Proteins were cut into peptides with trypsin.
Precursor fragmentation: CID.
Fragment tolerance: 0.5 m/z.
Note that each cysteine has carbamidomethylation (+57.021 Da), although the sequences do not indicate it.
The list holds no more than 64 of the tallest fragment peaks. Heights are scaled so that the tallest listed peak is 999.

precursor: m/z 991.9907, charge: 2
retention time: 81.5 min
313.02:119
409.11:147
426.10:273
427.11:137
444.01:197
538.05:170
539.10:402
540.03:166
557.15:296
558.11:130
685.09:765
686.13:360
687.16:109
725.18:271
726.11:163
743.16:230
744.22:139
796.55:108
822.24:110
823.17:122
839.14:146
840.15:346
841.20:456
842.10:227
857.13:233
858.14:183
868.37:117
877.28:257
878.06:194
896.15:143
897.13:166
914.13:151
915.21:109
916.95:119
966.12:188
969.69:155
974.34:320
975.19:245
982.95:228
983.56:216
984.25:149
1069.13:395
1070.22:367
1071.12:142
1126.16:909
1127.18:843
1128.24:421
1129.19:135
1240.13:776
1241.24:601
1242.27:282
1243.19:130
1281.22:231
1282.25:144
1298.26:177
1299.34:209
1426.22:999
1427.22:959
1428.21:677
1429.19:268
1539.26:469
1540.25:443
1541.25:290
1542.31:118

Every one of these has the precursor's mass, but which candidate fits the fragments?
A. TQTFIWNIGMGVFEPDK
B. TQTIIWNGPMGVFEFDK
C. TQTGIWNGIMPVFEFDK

B, i.e. TQTIIWNGPMGVFEFDK.

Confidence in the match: confident, 99%
Peak annotations: 313.02: b(3)-H2O; 409.11: y(3); 426.10: b(4)-H2O; 444.01: b(4); 538.05: y(4); 539.10: b(5)-H2O; 557.15: b(5); 558.11: b(5) isotope; 685.09: y(5); 686.13: y(5) isotope; 725.18: b(6)-H2O; 743.16: b(6); 744.22: b(6) isotope; 823.17: y(7)-H2O; 839.14: b(7)-H2O; 840.15: b(7)-NH3; 841.20: y(7); 842.10: y(7) isotope; 857.13: b(7); 877.28: y(15)++; 896.15: b(8)-H2O; 897.13: b(8)-NH3; 914.13: b(8); 915.21: b(8) isotope; 982.95: precursor-H2O++; 1069.13: y(9); 1126.16: y(10); 1240.13: y(11); 1241.24: y(11) isotope; 1281.22: b(12)-NH3; 1282.25: b(12)-NH3 isotope; 1298.26: b(12); 1426.22: y(12); 1427.22: y(12) isotope; 1539.26: y(13); 1540.25: y(13) isotope